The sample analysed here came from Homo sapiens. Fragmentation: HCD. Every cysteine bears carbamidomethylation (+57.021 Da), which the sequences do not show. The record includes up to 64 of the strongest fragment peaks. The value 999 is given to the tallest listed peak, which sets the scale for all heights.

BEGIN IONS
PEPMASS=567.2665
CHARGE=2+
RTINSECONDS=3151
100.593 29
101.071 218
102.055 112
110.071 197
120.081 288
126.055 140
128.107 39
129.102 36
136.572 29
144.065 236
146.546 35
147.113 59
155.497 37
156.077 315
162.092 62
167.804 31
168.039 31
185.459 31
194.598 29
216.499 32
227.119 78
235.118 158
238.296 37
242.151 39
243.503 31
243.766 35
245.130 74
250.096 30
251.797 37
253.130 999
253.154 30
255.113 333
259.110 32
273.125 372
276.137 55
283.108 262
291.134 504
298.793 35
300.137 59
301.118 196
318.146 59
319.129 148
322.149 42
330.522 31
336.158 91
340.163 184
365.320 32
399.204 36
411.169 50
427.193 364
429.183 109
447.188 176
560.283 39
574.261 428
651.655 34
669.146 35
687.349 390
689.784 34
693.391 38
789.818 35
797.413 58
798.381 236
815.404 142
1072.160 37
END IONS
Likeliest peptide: [Acetyl]-EFQLFSSPH (prob. 99%)
Precursor mass error: -0.4 ppm
Explained intensity: 67%
Cleavages seen: 7 of 8
Protein match: Serotransferrin (TF, P02787)
Location: 300-308
Species: Homo sapiens
Precursor neutral mass: 1132.518 Da
Order taken from the database: E1-F2
Matched peaks: y1 +H at 156.08, y2 +P at 253.13, y3 +S at 340.16, y4 +S at 427.19, y5 +F at 574.26, y6 +L at 687.35, y7 +Q at 815.40, b2 +[Acetyl]-EF at 319.13, b3 +Q at 447.19, y2-18 at 235.12, y3-18 at 322.15, y7-17 at 798.38, y7-18^2 at 399.20, b2-18 at 301.12, a1 at 144.07, a2 at 291.13, internal-QL at 242.15, internal-FQ at 276.14, Imm-Q at 101.07, Imm-E at 102.06, Imm-H at 110.07, Imm-F at 120.08